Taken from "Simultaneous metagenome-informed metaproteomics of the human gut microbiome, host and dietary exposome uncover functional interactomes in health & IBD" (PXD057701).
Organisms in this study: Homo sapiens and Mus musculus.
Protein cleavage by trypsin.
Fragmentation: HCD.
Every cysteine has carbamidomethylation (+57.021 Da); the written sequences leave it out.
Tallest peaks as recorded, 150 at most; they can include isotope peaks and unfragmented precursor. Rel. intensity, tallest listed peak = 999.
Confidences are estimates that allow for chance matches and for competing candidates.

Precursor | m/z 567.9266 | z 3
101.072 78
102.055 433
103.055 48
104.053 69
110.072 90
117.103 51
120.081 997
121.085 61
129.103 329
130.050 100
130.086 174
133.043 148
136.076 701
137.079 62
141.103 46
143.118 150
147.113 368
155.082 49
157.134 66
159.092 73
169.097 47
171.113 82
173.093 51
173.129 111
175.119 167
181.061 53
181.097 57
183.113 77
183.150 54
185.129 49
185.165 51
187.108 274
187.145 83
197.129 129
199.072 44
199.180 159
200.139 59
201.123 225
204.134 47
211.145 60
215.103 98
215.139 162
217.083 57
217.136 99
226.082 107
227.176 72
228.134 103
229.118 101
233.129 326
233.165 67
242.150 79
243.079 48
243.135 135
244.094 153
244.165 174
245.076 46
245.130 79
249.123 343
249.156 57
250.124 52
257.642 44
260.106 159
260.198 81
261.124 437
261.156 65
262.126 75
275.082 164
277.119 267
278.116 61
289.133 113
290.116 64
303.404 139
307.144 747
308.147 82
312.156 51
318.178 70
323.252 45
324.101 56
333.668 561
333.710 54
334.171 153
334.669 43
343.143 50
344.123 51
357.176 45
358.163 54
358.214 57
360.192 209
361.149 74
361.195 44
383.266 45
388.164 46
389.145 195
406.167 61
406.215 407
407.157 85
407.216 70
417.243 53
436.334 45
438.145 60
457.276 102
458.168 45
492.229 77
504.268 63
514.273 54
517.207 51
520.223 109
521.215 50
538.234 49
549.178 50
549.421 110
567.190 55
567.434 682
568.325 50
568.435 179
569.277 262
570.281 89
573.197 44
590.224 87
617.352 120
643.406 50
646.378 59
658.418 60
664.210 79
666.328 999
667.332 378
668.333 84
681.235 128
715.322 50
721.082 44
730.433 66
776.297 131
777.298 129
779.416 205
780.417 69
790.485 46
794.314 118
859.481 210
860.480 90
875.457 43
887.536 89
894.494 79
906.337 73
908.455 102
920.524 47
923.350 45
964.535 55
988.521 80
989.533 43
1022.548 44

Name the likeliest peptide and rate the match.
ENYCNLELPYVCK [0.99]

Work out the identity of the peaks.
a1	102.055
y1-H2O	129.103
y1-NH3	130.086
immonium C(cam)	133.043
immonium Y	136.076
immonium Y M+1	137.079
y1	147.113
b2-H2O	226.082
b2	244.094
y2-H2O	289.133
y2-NH3	290.116
y2	307.144
y2 M+1	308.147
y5(2+)	333.668
y5(2+) M+1	334.171
internal NLE	357.176
internal PYV	360.192
internal PYV M+1	361.195
internal CNL	388.164
b3-H2O	389.145
y3	406.215
b3	407.157
y3 M+1	407.216
internal NYC	438.145
internal CNLE	517.207
internal PYVC	520.223
b4-H2O	549.178
b5-NH3	664.210
y5	666.328
y5 M+1	667.332
y5 M+2	668.333
b5	681.235
b6-H2O	776.297
b6-H2O M+1	777.298
y6	779.416
y6 M+1	780.417
b6	794.314
b7-NH3	906.337
y7	908.455
b7	923.350

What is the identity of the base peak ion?
The peak at m/z 666.328 belongs to y5, i.e. the last 5 residues (PYVCK), charge 1+.

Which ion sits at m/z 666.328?
Identity of m/z 666.328: y5 - the last 5 residues (PYVCK), charge 1+.

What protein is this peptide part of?
Regenerating islet-derived protein 3-gamma (Reg3g, O09049, Mus musculus), residues 159 to 171.